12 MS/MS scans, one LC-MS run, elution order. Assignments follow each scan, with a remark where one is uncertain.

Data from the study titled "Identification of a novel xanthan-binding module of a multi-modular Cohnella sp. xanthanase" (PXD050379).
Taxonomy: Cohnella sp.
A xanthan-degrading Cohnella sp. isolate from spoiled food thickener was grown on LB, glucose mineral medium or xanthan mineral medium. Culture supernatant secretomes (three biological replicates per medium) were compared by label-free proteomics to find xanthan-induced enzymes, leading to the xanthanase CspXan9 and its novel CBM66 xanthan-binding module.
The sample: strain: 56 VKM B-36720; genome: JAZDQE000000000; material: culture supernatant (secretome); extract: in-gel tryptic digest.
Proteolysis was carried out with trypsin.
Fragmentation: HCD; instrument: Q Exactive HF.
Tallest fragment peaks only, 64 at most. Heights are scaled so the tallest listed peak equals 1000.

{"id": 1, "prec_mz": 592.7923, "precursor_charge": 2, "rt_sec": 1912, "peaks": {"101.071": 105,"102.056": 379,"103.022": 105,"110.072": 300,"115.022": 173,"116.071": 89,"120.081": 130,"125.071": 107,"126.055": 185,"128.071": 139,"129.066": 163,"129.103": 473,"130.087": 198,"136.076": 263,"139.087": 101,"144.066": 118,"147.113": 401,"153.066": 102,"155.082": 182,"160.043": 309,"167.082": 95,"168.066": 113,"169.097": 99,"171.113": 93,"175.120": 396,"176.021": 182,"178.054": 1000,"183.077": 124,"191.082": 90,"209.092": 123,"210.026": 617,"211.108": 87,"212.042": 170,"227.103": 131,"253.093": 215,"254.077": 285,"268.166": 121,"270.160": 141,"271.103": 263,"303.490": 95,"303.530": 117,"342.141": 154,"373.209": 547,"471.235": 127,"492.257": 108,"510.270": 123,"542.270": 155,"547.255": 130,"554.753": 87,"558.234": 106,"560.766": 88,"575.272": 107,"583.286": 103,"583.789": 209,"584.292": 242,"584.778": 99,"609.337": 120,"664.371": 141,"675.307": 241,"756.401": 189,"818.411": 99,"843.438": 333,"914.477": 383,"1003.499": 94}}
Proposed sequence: (ac)-NNASFVHPEK (prob. 85%)
Precursor mass error: +6.6 ppm | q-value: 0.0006
Assignments:
147.113  y1+
373.209  y3+
510.270  y4+
609.337  y5+
756.401  y6+
843.438  y7+
914.477  y8+
271.103  b2+
342.141  b3+
675.307  b6+
129.103  y1-H2O+
130.087  y1-NH3+
492.257  y4-H2O+
253.093  b2-H2O+
254.077  b2-NH3+
558.234  b5-H2O+
129.066  a1+
583.789  parent-H2O++
471.235  int(SFVH)
102.056  immonium E
110.072  immonium H
120.081  immonium F
584.292  parent-H2O++ isotope

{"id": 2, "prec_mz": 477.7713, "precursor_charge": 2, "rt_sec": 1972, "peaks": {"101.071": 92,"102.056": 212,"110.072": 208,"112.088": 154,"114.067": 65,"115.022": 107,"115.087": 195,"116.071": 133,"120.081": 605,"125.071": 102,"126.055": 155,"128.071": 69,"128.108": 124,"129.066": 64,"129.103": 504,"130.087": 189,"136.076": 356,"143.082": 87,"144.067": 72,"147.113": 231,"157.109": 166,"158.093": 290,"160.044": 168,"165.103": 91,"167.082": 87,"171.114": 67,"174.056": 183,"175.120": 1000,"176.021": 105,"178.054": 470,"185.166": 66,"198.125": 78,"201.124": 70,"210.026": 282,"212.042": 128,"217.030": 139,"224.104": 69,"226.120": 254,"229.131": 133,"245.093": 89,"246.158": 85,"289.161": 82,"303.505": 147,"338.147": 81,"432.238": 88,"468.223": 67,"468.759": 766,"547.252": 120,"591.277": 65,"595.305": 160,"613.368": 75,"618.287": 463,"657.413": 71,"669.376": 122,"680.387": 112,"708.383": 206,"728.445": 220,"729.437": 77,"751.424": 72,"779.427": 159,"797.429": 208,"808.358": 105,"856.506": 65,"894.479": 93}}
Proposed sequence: RQFYIAR isolated at M+1 (prob. 99%)
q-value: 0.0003
Assignments:
175.120  y1+
246.158  y2+
669.376  y5+
797.429  y6+
432.238  b3+
595.305  b4+
708.383  b5+
779.427  b6+
157.109  y1-H2O+
158.093  y1-NH3+
229.131  y2-NH3+
680.387  a5+
751.424  a6+
468.759  parent-NH3++
101.071  immonium Q
112.088  immonium R-NH3
120.081  immonium F
136.076  immonium Y

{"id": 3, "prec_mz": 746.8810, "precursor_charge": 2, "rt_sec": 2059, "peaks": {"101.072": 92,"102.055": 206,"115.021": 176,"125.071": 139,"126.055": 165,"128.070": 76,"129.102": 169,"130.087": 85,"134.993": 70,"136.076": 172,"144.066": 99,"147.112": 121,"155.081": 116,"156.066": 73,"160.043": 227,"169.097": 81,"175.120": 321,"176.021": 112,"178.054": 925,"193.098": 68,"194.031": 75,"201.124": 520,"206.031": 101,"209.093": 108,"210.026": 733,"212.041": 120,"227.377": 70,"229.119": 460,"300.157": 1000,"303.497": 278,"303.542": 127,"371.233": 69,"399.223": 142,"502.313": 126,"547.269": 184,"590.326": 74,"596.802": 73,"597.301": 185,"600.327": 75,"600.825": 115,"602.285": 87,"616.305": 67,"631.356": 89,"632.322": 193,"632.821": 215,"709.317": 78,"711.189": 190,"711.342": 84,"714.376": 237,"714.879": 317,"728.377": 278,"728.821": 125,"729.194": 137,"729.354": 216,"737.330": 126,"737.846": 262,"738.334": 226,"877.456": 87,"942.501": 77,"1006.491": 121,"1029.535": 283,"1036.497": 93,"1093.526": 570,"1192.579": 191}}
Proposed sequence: DIAVSEM(ox)VEQAKR isolated at M+1 (prob. 99%)
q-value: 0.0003
Assignments:
175.120  y1+
502.313  y4+
631.356  y5+
877.456  y7+
1006.491  y8+
1093.526  y9+
547.269  y9++
1192.579  y10+
596.802  y10++
632.322  y11++
229.119  b2+
300.157  b3+
399.223  b4+
942.501  y8-CH4SO+
1029.535  y9-CH4SO+
201.124  a2+
714.376  parent-CH4SO++
101.072  immonium Q
102.055  immonium E
597.301  y10++ isotope
632.821  y11++ isotope
714.879  parent-CH4SO++ isotope

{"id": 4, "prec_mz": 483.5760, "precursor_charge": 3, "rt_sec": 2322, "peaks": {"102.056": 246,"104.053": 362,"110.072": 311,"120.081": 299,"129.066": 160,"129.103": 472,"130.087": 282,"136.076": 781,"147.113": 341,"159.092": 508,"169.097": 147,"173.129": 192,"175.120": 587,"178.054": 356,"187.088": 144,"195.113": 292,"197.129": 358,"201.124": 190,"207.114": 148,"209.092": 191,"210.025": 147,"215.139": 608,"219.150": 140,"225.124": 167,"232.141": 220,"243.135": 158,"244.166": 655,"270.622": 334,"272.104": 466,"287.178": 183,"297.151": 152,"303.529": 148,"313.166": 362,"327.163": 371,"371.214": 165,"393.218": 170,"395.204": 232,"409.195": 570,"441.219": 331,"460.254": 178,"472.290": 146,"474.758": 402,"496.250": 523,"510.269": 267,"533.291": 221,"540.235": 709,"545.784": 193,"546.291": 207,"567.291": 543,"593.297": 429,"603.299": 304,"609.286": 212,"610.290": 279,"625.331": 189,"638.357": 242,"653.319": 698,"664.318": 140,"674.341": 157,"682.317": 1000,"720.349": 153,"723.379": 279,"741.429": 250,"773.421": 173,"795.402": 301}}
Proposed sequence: DRHMLIDATYGR isolated at M+1 (prob. 99%)
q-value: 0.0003
Assignments:
175.120  y1+
232.141  y2+
395.204  y3+
496.250  y4+
567.291  y5+
682.317  y6+
795.402  y7+
409.195  b3+
540.235  b4+
270.622  b4++
653.319  b5+
327.163  b5++
441.219  b7++
104.053  immonium M
110.072  immonium H
136.076  immonium Y

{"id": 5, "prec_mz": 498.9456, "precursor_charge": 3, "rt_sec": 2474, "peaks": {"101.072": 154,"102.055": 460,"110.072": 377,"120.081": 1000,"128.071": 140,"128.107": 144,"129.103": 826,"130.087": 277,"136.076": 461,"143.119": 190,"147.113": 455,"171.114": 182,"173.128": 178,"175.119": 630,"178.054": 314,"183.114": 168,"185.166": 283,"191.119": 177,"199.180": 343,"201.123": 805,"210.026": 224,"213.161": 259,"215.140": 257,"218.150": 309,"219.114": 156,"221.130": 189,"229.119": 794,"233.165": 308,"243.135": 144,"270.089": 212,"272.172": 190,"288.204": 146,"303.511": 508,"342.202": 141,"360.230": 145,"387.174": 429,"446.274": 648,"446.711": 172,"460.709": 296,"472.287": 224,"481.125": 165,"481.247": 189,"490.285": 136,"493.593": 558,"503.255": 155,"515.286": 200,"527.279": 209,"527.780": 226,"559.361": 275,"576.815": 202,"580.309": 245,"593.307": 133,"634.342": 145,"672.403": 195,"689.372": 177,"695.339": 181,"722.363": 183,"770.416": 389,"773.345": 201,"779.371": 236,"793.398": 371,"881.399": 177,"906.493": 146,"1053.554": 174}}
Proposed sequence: VEIVFIAHHTEAK isolated at M+1 (prob. 99%)
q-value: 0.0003
Assignments:
147.113  y1+
218.150  y2+
722.363  y6+
793.398  y7+
906.493  y8+
1053.554  y9+
527.279  y9++
576.815  y10++
229.119  b2+
342.202  b3+
129.103  y1-H2O+
130.087  y1-NH3+
689.372  y12-NH3++
201.123  a2+
360.230  int(IVF)
102.055  immonium E
110.072  immonium H
120.081  immonium F
527.780  y9++ isotope

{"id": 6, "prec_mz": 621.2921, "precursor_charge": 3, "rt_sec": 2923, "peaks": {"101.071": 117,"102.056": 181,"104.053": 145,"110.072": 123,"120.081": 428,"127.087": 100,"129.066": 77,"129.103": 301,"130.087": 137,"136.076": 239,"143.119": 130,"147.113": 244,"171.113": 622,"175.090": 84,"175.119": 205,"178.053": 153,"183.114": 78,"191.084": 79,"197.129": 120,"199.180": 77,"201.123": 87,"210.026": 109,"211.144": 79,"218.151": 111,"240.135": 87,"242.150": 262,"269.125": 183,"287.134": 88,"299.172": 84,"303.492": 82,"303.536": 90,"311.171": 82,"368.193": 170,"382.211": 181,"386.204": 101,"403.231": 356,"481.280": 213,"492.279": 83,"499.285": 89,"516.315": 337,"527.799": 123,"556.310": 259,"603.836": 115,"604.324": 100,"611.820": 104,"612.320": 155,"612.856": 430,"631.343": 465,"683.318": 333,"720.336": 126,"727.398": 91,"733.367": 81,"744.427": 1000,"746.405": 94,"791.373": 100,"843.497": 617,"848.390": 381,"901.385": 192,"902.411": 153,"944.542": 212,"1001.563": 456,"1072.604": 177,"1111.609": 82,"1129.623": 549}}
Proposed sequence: RED(me)SFAAGLSMGGYGAMK (prob. 25%); alternatively RE(me)DSFAAGLSMGGYGAMK (prob. 5%)
Assignments for the leading candidate:
147.113  y1+
683.318  y7+
901.385  y9+
720.336  b6+
791.373  b7+
848.390  b8+
129.103  y1-H2O+
130.087  y1-NH3+
269.125  b2-NH3+
102.056  immonium E
104.053  immonium M
120.081  immonium F
136.076  immonium Y

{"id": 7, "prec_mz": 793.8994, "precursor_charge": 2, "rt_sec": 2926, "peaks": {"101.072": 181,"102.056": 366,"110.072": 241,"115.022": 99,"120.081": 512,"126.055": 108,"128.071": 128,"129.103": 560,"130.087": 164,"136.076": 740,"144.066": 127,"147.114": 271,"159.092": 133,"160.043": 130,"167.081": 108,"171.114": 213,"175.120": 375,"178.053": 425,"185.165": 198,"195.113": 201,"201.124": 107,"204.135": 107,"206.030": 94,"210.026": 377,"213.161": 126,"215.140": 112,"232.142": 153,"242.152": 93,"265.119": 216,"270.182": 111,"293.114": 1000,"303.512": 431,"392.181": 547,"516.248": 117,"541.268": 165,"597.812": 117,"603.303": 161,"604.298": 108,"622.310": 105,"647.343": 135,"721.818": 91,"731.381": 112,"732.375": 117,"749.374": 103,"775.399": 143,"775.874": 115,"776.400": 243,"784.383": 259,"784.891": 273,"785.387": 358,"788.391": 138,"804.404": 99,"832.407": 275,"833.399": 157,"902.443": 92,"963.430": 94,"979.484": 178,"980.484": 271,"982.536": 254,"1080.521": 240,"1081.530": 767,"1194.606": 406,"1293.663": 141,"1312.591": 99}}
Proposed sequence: YEVITFTQ(deam)SFHGR isolated at M+1 (prob. 45%); alternatively YEVITFTQSFHGR isolated at M+2 (prob. 40%)
Assignments for the leading candidate:
175.120  y1+
232.142  y2+
603.303  y5+
833.399  y7+
1194.606  y10+
1293.663  y11+
647.343  y11++
293.114  b2+
392.181  b3+
963.430  y8-NH3+
265.119  a2+
784.383  parent-H2O++
102.056  immonium E
110.072  immonium H
120.081  immonium F
136.076  immonium Y
784.891  parent-H2O++ isotope
785.387  parent-H2O++ 2nd isotope

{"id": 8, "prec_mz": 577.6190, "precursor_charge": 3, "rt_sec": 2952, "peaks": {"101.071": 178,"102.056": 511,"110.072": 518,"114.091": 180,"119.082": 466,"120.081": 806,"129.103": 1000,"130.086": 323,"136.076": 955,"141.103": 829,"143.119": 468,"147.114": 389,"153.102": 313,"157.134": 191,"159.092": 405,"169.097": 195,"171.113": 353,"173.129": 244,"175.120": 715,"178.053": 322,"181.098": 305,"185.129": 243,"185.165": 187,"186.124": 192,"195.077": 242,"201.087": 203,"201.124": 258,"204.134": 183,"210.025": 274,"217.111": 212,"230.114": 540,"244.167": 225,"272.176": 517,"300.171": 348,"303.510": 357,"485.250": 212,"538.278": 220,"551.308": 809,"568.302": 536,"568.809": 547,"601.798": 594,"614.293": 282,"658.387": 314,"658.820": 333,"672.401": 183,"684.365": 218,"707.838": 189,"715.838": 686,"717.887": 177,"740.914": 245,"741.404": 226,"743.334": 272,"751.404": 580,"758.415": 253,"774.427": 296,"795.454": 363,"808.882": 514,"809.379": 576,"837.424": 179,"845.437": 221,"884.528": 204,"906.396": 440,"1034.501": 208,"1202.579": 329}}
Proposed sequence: IWNNPAKYEEYFR isolated at M+1 (prob. 99%)
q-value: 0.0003
Assignments:
175.120  y1+
485.250  y3+
614.293  y4+
743.334  y5+
906.396  y6+
1034.501  y7+
1202.579  y9+
601.798  y9++
658.820  y10++
715.838  y11++
808.882  y12++
300.171  b2+
272.176  a2+
102.056  immonium E
120.081  immonium F
136.076  immonium Y
159.092  immonium W
809.379  y12++ isotope

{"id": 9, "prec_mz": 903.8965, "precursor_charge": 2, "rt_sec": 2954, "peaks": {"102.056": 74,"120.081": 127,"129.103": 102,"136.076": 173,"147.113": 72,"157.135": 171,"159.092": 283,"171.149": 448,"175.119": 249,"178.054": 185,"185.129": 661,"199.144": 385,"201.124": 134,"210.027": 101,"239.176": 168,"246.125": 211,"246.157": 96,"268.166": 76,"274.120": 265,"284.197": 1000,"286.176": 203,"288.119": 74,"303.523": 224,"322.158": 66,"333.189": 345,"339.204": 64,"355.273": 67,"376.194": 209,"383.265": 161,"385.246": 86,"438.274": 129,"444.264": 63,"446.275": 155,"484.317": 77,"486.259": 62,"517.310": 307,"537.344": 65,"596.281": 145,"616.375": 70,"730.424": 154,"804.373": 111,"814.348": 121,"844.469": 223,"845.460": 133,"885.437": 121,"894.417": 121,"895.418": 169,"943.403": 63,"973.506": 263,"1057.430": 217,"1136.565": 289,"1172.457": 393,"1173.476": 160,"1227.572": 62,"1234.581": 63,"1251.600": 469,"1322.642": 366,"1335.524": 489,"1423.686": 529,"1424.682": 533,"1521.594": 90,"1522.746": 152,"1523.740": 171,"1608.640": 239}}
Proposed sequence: VVSWYDNEW(diox)GYSNR (prob. 90%)
Precursor mass error: +7.7 ppm | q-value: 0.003
Assignments:
175.119  y1+
376.194  y3+
596.281  y5+
814.348  y6+
943.403  y7+
1057.430  y8+
1172.457  y9+
1335.524  y10+
1521.594  y11+
1608.640  y12+
199.144  b2+
286.176  b3+
268.166  b3-H2O+
171.149  a2+
102.056  immonium E
136.076  immonium Y
159.092  immonium W

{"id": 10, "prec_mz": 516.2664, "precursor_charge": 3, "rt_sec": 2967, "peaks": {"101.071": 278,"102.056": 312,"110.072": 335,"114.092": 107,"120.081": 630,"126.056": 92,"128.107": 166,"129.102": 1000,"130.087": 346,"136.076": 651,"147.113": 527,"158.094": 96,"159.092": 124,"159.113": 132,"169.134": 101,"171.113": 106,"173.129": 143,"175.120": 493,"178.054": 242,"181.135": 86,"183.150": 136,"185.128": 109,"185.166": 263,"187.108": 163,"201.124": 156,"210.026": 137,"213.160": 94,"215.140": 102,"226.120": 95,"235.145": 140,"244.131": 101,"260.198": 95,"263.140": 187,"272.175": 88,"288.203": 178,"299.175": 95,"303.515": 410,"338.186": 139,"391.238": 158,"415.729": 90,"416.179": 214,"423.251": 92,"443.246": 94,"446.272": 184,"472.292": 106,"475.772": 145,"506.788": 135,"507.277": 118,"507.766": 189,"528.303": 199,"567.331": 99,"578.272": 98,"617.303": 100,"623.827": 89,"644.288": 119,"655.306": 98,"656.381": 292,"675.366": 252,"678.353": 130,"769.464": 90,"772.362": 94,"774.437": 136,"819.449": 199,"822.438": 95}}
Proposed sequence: GDKDVEQVFHMLK isolated at M+1 (prob. 99%)
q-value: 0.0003
Assignments:
147.113  y1+
260.198  y2+
391.238  y3+
528.303  y4+
675.366  y5+
338.186  y5++
774.437  y6+
416.179  b4+
644.288  b6+
578.272  b10++
129.102  y1-H2O+
130.087  y1-NH3+
507.766  y8-NH3++
678.353  y11-H2O++
101.071  immonium Q
102.056  immonium E
110.072  immonium H
120.081  immonium F

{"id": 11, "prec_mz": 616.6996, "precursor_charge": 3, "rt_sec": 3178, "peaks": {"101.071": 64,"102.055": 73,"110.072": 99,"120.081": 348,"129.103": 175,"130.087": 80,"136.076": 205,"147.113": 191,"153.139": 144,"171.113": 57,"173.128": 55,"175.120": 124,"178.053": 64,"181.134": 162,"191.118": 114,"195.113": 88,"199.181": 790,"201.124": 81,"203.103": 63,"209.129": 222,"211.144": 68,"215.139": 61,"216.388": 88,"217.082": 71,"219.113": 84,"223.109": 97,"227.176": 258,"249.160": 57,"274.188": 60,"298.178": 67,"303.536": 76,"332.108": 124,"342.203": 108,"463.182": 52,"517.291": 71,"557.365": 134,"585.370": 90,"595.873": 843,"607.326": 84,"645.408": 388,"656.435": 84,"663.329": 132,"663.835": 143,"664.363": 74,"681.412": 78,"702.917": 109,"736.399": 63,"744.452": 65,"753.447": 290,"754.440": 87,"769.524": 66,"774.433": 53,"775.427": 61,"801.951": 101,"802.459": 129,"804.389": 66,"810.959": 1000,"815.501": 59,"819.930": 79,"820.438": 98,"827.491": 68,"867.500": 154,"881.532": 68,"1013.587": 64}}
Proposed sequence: IIDTDVPLVTVPVRPGR isolated at M+1 (prob. 99%)
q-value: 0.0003
Assignments:
175.120  y1+
681.412  y6+
881.532  y8+
595.873  y11++
645.408  y12++
702.917  y13++
753.447  y14++
810.959  y15++
867.500  y16++
227.176  b2+
342.203  b3+
801.951  y15-H2O++
199.181  a2+
173.128  int(VT-CO)
201.124  int(VT)
211.144  int(PL)
217.082  int(DT)
298.178  int(TVP)
332.108  int(DTD)
802.459  y15-H2O++ isotope

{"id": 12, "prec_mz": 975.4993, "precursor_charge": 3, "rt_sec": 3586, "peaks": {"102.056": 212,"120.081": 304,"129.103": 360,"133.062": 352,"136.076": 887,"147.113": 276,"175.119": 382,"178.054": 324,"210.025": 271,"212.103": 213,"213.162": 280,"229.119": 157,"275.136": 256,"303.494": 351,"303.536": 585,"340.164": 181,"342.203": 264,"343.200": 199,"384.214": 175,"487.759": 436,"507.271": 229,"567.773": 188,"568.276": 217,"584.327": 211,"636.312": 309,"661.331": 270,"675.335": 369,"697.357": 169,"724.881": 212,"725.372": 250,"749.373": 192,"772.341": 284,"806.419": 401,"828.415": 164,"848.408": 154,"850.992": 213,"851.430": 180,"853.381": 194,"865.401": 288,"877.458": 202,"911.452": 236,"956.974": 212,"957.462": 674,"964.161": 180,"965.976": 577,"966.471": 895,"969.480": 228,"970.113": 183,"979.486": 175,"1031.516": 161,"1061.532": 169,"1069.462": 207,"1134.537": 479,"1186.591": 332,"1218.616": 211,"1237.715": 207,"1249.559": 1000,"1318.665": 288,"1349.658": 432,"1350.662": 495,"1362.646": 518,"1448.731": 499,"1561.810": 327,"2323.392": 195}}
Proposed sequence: IVEELKPDFDYVIIDC(cam)PAGIEQGFR isolated at M+1 (prob. 99%)
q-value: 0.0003
Assignments:
175.119  y1+
507.271  y4+
636.312  y5+
806.419  y7+
877.458  y8+
487.759  y9++
1134.537  y10+
567.773  y10++
1249.559  y11+
1362.646  y12+
213.162  b2+
342.203  b3+
584.327  b5+
1186.591  b10+
1349.658  b11+
675.335  b11++
1448.731  b12+
724.881  b12++
1561.810  b13+
957.462  y9-NH3+
1218.616  y21-NH3++
966.471  b16-H2O++
969.480  parent-NH3+++
229.119  int(VE)
102.056  immonium E
120.081  immonium F
136.076  immonium Y
568.276  y10++ isotope
1350.662  b11+ isotope